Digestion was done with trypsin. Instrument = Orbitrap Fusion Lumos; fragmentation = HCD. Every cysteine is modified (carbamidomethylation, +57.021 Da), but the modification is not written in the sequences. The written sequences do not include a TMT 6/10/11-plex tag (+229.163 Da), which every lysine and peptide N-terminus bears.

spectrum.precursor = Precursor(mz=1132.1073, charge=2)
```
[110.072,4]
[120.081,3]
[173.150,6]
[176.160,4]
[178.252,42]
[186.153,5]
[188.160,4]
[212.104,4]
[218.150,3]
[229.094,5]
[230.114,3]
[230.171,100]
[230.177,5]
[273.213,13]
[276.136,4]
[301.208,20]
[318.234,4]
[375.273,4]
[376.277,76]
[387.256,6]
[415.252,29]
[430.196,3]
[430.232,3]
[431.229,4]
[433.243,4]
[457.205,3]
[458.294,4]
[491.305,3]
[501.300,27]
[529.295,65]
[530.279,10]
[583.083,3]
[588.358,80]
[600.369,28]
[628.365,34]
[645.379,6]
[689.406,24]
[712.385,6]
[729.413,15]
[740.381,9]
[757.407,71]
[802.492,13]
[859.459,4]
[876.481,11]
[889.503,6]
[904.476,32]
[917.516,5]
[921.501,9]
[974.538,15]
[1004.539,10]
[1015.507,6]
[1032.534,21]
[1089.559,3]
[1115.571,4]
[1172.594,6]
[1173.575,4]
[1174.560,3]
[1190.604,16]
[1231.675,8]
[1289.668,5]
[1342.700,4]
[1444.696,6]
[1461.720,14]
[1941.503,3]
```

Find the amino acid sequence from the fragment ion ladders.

At charge 2+, a precursor m/z of 1132.1073 gives a neutral mass of 2262.200 Da.

Reading the y ions from the C-terminus, with water plus a proton (19.018) as the start:
y1 376.277: +357.259 = K(+229.16)
y2 491.305: +115.028 = D
y3 588.358: +97.053 = P
y4 689.406: +101.048 = T
y5 802.492: +113.086 = L/I
y6 917.516: +115.024 = D
y7 974.538: +57.022 = G
y ion 1231.675: +257.137 = a mass that would fit R + T
Delta mass, final y ion to intact peptide (MH+): 1031.53 = a gap (residues unknown)

b series, N-terminal end first, starting from the mass of a proton (1.007):
b1 301.208: +300.201 = A with the terminal +229.16
b2 415.252: +114.044 = N
b3 529.295: +114.043 = N
b4 628.365: +99.070 = V
b5 757.407: +129.042 = E
b6 904.476: +147.069 = F
b7 1032.534: +128.058 = Q
b9 1190.604: +158.070 = a mass that would fit A + S, or G + T
b10 1289.668: +99.064 = V
b12 1461.720: +172.052 = a mass that would fit D + G

Putting the steps together: ANNVEFQ{158.070}VGDLTPDK. This is not a full sequence. L = Leu or Ile.

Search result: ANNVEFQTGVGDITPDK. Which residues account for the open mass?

TG weighs 158.069, for the gap of 158.070.
Calculated mass 2262.190 Da; observed 2262.200 Da.

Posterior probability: 99%
Fragment assignments:
- 230.171: cleaved tag
- 588.358: y3
- 376.277: y1
- 757.407: b5
- 529.295: b3
- 628.365: b4
- 904.476: b6
- 415.252: b2
- 600.369: a4
- 501.300: a3
- 689.406: y4
- 1032.534: b7
- 301.208: b1
- 1190.604: b9
- 729.413: a5
- 974.538: y7
- 1461.720: b12
- 802.492: y5
- 273.213: a1
- 876.481: a6
- 1004.539: a7
- 740.381: b5-NH3
- 1231.675: y10
- 387.256: a2
- 1172.594: b9-H2O
- 1015.507: b7-NH3
- 1444.696: b12-NH3
- 1289.668: b10
- 917.516: y6
- 229.094: int(NN)
- 1173.575: b9-NH3
- 276.136: int(FQ)
- 1115.571: b8-H2O
- 212.104: int(QT-H2O)
- 1342.700: y11-NH3
- 230.114: int(QT)
- 120.081: immonium F
- 491.305: y2
- 457.205: int(NNVE)